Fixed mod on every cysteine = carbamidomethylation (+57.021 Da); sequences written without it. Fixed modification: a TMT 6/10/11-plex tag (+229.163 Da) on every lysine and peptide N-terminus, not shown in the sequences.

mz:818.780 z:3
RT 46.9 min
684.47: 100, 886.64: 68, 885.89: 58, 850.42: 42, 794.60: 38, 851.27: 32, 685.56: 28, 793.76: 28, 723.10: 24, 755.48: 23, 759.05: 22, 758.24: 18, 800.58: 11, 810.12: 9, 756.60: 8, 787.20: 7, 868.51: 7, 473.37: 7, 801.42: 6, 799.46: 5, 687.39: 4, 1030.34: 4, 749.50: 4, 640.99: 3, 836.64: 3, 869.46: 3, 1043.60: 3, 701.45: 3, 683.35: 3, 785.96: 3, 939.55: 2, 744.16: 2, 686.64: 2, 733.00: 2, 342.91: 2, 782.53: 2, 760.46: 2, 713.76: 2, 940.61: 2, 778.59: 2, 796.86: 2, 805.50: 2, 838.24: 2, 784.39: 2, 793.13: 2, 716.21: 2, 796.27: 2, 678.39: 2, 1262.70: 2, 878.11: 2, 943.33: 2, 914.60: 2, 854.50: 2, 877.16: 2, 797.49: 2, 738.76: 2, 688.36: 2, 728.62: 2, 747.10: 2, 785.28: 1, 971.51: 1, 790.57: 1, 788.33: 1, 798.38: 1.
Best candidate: TEQIVNEDSQAAALAPNPK - 0.99
Modifications: only the fixed ones
Theoretical neutral mass: 2453.3168 Da
Explained intensity: 59%
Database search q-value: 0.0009
Measured neutral mass: 2453.318 Da
Residues whose order the peaks leave open: T1-I4, N6-E7, D8-Q10, P16-N17, P18-K19
Fragment annotation: 342.91 (y4^2), 473.37 (y2), 683.35 (b4-H2O), 684.47 (y4), 685.56 (y4 isotope), 687.39 (b10^2), 701.45 (b4), 723.10 (b11^2), 749.50 (b12-H2O^2), 755.48 (y5), 756.60 (y5 isotope), 758.24 (b12^2), 782.53 (b5-H2O), 793.76 (b13^2), 800.58 (b5), 801.42 (b5 isotope), 850.42 (b14^2), 885.89 (b15^2), 939.55 (y7), 1043.60 (b7)

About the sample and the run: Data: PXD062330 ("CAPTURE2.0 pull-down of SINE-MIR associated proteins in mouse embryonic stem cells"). The sample was obtained from Mus musculus. Protease used: trypsin. Precursors were fragmented using CID; instrument: Orbitrap Eclipse. Expect fragment mass errors of up to 0.5 m/z.